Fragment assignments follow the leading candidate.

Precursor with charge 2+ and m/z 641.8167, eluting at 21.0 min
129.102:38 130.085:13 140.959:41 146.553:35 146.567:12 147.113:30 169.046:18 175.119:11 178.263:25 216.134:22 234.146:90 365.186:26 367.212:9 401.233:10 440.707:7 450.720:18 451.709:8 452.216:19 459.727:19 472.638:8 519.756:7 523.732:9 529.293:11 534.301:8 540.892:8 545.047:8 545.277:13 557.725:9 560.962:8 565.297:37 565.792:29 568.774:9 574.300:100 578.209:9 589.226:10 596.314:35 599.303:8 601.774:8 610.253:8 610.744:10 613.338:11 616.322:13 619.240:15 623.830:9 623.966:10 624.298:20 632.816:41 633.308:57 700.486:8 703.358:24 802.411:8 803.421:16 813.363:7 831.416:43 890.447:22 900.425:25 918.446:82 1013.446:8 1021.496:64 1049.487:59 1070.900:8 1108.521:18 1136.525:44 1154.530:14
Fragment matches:
| m/z | ion |
|---|---|
| 147.113 | y1 +K |
| 234.146 | y2 +S |
| 365.186 | y3 +M |
| 452.216 | y4 +S |
| 1013.446 | y9 |
| 401.233 | b3 +RIM |
| 529.293 | b4 +Q |
| 616.322 | b5 +S |
| 703.358 | b6 +S |
| 831.416 | b7 +Q |
| 918.446 | b8 +S |
| 459.727 | b8²⁺ |
| 1049.487 | b9 +M |
| 1136.525 | b10 +S |
| 129.102 | y1-H2O |
| 130.085 | y1-NH3 |
| 216.134 | y2-H2O |
| 1108.521 | y10-H2O |
| 599.303 | b5-NH3 |
| 900.425 | b8-H2O |
| 450.720 | b8-H2O²⁺ |
| 803.421 | a7 |
| 890.447 | a8 |
| 1021.496 | a9 |
| 632.816 | prec-H2O²⁺ |
| 633.308 | prec-NH3²⁺ |
Candidate: RIMQSSQSMSK
Estimated confidence: very strong
PTMs: none; Monoisotopic mass: 1281.6169 Da; Error: +1.5 ppm; Protein: Attractin (ATRN, O75882); Organism: Homo sapiens; Order not fixed by the main ion series: R1-I2

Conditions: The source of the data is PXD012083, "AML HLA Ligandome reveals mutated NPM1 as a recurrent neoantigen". Sample: Homo sapiens. Conditions of this sample: clinical group: acute myeloid leukemia; extract: HLA-bound peptides (immunoprecipitation). The samples were not digested with a protease. The technique used to fragment the peptides was HCD.